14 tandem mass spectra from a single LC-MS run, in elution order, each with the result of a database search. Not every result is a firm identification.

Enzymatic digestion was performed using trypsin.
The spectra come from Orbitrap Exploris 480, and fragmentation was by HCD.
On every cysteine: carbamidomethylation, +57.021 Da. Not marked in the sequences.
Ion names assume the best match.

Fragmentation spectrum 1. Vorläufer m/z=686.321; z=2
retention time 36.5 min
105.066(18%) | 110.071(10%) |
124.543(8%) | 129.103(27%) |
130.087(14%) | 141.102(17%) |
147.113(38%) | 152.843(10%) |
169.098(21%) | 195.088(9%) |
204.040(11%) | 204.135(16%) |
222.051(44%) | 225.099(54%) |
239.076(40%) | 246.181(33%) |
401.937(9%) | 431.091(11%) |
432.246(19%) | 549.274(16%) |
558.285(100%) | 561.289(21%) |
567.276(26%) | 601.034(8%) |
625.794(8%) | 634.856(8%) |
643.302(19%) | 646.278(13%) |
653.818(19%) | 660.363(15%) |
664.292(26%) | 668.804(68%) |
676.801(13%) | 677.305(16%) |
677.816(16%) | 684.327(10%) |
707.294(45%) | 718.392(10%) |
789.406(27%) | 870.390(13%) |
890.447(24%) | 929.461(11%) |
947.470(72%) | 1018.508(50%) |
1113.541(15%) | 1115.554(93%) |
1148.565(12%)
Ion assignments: nothing assigned
Candidates, best first: unknown

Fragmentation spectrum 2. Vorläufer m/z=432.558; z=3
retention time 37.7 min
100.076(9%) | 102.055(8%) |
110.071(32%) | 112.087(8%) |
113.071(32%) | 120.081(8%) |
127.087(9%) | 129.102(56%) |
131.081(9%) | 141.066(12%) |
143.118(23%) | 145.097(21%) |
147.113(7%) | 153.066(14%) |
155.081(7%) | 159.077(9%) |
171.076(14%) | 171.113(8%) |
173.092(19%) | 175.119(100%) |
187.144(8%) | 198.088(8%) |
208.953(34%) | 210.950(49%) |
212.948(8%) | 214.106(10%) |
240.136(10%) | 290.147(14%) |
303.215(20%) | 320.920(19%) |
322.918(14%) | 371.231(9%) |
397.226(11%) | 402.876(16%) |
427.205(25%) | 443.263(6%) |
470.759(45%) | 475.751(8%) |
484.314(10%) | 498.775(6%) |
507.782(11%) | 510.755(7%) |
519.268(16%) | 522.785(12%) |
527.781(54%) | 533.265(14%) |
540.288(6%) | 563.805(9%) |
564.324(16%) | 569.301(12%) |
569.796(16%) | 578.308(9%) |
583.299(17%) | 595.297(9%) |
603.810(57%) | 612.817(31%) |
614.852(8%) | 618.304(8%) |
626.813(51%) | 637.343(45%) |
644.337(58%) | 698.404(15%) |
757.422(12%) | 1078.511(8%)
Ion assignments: nothing assigned
Candidates, best first: no confident match

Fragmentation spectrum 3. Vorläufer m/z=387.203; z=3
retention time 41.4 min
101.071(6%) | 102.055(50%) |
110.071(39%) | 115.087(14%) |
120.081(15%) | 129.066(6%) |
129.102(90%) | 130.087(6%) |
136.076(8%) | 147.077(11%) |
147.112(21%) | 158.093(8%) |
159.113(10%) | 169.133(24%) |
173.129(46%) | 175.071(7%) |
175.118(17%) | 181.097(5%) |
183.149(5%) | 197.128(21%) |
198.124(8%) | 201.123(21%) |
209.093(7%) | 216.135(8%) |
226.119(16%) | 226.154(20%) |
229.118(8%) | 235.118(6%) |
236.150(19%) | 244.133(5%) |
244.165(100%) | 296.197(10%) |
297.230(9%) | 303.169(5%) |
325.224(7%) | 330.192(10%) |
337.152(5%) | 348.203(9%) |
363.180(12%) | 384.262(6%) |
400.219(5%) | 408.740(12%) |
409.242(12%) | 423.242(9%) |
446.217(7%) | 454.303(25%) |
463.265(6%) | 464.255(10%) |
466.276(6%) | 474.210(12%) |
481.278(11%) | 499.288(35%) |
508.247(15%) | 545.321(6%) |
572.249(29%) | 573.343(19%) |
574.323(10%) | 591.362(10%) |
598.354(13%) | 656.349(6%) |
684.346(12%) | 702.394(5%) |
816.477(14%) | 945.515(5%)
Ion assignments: nothing assigned
Candidates, best first: unassigned
Part of the spectrum fits: SSKPVVEPQHPLPK, charge 4, m/z 386.47; its peaks: y_1+ 147.112, b_2+ 175.071, y_2+ 244.165, b_3+ 303.169, b_4+ 400.219, y_4+ 454.303, b_5+ 499.288, y_5+ 591.362, b_6+ 598.354, y_7+ 816.477, y_8+ 945.515

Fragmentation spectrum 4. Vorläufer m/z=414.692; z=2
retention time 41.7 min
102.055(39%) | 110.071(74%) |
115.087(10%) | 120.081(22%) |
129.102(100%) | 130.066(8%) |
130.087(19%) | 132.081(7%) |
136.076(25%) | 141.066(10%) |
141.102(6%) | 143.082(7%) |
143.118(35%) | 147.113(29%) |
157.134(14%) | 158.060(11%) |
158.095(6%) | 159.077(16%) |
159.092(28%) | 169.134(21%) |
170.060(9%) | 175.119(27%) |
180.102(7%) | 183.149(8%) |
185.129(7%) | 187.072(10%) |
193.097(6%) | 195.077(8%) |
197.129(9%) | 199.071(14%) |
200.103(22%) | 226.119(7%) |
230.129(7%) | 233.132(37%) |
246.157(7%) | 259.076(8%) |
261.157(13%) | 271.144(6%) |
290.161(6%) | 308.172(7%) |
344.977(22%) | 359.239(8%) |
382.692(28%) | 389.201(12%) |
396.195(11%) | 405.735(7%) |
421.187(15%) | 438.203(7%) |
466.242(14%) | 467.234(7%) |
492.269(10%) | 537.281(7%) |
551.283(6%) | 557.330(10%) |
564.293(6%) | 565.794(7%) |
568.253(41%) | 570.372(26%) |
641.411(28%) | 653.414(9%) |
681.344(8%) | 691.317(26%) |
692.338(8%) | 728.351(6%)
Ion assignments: nothing assigned
Candidates, best first: unassigned

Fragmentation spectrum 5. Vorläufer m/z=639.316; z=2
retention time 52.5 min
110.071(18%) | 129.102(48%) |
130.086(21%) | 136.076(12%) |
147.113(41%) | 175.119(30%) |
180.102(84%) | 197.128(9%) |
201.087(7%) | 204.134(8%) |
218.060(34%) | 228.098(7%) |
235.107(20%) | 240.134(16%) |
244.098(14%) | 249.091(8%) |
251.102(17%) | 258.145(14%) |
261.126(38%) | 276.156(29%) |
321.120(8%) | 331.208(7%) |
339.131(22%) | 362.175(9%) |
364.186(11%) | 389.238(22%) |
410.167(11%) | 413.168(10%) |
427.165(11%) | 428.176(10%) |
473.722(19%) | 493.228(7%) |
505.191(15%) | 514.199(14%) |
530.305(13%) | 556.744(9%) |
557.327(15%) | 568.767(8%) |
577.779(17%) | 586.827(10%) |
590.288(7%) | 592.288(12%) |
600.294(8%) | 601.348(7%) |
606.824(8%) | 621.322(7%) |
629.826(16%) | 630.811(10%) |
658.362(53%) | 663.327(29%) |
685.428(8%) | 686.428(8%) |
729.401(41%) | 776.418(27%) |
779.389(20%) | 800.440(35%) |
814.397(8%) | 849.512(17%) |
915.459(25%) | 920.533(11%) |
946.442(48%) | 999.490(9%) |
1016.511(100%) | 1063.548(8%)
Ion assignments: nothing assigned
Candidates, best first: unidentified

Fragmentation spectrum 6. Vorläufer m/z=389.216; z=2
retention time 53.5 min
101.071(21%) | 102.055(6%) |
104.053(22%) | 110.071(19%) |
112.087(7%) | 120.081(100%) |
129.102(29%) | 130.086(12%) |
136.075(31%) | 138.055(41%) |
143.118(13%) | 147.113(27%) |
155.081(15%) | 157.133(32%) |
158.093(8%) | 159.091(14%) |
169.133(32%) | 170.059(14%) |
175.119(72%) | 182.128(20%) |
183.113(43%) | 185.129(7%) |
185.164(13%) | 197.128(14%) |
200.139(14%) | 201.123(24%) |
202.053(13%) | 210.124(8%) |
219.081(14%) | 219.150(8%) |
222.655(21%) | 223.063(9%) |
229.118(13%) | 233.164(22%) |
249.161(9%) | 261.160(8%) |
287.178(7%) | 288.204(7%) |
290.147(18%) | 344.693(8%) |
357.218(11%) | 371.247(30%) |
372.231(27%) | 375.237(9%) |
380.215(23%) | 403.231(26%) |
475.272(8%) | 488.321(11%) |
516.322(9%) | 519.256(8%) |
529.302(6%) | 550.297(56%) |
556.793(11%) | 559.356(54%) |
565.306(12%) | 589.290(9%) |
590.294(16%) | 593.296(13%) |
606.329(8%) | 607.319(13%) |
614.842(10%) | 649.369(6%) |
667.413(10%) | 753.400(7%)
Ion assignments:
* 175.119 = y_1+
* 288.204 = y_2+
* 375.237 = y_3+
* 488.321 = y_4+
* 559.356 = y_5+
* 219.081 = b_2+
* 158.093 = y_1-NH3+
* 344.693 = y_6-H2O++
* 155.081 = b_2-CH4SO+
* 357.218 = prec-CH4SO++
* 380.215 = prec-H2O++
* 104.053 = Imm-M
* 112.087 = Imm-R-NH3
Candidates, best first: {"AM[Oxidation]ALSLR": "fairly high"}
Calculated mass: 776.4215 Da | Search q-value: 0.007

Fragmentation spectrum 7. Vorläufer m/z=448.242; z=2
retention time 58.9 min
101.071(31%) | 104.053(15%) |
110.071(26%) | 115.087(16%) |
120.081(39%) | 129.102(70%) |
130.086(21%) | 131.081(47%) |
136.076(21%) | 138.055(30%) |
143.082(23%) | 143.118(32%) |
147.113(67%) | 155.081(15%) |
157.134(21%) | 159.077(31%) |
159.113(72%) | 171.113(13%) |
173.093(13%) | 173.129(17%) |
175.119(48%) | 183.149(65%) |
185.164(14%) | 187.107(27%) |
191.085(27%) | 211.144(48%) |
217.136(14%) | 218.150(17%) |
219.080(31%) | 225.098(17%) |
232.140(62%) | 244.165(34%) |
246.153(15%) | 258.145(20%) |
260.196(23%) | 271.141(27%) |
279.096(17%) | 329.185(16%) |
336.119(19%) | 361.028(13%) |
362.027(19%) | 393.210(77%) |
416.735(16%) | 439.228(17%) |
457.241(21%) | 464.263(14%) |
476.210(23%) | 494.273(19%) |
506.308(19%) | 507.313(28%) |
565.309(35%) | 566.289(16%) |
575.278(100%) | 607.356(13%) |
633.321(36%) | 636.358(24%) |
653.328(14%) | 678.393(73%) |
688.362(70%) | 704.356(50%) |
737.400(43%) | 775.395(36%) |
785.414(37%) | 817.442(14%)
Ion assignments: nothing assigned
Candidates, best first: unknown
Part of the spectrum fits: SVAAQIAAGNSDIK, charge 3, m/z 448.91; its peaks: y_1+ 147.113, b_2+ 187.107, b_3+ 258.145, y_2+ 260.196, b_4+ 329.185, b_5+ 457.241, y_6+ 633.321, y_7+ 704.356, y_8+ 775.395

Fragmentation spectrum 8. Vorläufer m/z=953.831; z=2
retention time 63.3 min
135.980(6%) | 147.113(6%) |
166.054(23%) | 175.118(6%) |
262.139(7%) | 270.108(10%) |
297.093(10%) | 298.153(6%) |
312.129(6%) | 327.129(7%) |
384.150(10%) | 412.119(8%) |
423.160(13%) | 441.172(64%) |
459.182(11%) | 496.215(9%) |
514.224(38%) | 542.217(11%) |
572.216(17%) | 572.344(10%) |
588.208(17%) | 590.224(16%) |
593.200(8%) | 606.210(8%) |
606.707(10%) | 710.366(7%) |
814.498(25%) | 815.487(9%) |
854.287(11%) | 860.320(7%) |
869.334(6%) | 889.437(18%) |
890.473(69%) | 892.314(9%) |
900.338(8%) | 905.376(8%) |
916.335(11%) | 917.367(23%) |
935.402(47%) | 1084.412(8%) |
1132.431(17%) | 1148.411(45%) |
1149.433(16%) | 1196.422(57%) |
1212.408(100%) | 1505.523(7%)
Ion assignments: nothing assigned
Candidates, best first: no reliable match

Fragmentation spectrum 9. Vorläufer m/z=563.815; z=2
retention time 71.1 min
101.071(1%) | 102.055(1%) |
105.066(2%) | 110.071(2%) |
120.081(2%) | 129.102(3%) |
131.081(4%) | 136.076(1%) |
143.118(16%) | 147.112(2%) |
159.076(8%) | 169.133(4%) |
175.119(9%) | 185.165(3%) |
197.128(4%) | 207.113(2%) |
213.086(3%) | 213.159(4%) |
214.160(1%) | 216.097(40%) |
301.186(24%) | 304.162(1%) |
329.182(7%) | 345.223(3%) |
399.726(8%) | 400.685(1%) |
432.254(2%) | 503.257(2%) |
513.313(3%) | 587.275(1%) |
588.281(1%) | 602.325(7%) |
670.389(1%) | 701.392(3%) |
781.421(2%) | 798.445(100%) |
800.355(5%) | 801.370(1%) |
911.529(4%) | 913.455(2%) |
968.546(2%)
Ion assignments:
* 175.119 = y_1+
* 503.257 = y_4+
* 602.325 = y_5+
* 701.392 = y_6+
* 798.445 = y_7+
* 399.726 = y_7++
* 911.529 = y_8+
* 968.546 = y_9+
* 159.076 = b_2+
* 216.097 = b_3+
* 329.182 = b_4+
* 781.421 = y_7-NH3+
* 131.081 = a_2+
* 301.186 = a_4+
* 169.133 = internal-PV-CO
* 197.128 = internal-PV
Candidates, best first: {"SAGIPVVNVDR": "high"}
Calculated mass: 1125.6142 Da | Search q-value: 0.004

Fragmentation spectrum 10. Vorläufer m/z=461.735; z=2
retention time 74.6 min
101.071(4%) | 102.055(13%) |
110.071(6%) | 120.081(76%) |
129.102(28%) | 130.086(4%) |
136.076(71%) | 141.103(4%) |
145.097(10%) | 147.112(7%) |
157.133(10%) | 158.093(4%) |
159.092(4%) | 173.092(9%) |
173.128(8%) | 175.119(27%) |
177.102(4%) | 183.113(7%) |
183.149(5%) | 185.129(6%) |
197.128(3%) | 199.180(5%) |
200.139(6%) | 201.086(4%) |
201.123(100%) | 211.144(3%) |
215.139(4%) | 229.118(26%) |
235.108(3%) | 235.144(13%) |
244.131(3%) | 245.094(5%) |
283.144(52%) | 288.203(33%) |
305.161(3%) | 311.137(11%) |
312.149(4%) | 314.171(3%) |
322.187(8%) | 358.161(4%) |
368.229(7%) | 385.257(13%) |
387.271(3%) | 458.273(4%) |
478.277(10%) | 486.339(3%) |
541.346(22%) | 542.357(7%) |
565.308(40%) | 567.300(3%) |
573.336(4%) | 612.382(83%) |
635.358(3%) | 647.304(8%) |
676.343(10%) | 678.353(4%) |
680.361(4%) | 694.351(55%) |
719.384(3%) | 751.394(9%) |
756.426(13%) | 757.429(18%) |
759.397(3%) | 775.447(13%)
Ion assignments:
* 175.119 = y_1+
* 322.187 = y_2+
* 478.277 = y_4+
* 565.308 = y_5+
* 694.351 = y_6+
* 229.118 = b_2+
* 358.161 = b_3+
* 158.093 = y_1-NH3+
* 305.161 = y_2-NH3+
* 676.343 = y_6-H2O+
* 201.123 = a_2+
* 244.131 = internal-SGV
* 102.055 = Imm-E
* 120.081 = Imm-F
Candidates, best first: {"DLESGVFR": "medium"}

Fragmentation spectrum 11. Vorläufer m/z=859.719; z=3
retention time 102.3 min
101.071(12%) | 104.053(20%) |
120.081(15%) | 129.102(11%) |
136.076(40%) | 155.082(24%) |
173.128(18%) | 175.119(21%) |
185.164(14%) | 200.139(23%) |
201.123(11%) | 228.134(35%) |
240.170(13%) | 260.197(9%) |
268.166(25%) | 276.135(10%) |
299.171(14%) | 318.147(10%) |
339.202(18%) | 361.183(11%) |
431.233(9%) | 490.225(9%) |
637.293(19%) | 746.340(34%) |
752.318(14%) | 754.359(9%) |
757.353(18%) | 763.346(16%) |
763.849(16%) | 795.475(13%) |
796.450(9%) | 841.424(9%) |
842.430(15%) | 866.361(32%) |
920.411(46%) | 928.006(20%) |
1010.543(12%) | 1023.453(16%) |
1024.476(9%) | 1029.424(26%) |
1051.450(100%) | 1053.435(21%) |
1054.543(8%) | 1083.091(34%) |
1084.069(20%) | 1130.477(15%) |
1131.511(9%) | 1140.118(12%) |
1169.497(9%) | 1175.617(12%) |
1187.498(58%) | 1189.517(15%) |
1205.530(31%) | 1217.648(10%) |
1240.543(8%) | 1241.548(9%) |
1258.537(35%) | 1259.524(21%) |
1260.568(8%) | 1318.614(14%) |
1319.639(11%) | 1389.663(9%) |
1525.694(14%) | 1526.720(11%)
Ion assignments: nothing assigned
Candidates, best first: no peptide assigned

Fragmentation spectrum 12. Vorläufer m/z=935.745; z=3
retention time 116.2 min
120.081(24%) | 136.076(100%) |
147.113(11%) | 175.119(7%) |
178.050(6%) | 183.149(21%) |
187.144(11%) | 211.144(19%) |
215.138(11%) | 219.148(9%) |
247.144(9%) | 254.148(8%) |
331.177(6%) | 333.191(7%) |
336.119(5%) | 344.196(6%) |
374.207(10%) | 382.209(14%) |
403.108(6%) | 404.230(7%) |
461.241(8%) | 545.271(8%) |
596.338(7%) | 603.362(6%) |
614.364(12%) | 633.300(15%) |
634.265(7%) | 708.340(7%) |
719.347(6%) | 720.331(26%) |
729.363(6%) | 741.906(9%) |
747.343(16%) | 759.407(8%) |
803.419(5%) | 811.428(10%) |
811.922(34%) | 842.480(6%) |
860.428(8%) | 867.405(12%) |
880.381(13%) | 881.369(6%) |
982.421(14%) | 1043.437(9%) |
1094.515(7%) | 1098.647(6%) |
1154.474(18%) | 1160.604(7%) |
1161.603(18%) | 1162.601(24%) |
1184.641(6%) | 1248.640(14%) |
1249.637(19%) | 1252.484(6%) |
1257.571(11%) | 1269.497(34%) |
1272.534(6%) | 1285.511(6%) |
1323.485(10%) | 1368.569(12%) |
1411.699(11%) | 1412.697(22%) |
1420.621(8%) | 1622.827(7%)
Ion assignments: nothing assigned
Candidates, best first: unidentified

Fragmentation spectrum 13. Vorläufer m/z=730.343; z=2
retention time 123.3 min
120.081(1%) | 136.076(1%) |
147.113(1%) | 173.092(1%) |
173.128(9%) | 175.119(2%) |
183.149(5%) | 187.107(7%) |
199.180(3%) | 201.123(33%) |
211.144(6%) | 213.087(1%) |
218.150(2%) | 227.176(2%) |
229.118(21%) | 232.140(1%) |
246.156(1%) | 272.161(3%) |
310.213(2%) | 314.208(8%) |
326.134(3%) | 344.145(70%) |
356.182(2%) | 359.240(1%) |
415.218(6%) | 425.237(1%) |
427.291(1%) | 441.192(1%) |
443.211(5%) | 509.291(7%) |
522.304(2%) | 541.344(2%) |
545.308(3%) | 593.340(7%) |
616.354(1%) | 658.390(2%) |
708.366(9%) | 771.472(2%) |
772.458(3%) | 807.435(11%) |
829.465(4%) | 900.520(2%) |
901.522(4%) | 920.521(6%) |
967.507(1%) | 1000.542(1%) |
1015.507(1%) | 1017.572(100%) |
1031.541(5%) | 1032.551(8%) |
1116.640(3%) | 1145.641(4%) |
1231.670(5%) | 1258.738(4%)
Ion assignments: nothing assigned
Candidates, best first: unidentified
Part of the spectrum fits: DLDVPLVDAYLAR, charge 2, m/z 730.39; its peaks: y_1+ 175.119, b_2+ 229.118, y_2+ 246.156, b_3+ 344.145, y_3+ 359.240, b_4+ 443.211, y_4+ 522.304, y_5+ 593.340, y_6+ 708.366, y_7+ 807.435, y_8+ 920.521, y_9+ 1017.572, y_10+ 1116.640, y_11+ 1231.670

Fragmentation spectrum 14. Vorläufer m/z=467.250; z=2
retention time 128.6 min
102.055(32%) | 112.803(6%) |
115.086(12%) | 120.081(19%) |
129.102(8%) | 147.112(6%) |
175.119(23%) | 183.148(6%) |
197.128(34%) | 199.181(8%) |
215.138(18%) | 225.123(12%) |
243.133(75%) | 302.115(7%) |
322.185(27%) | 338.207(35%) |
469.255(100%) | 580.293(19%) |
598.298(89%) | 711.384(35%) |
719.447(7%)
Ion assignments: nothing assigned
Candidates, best first: none found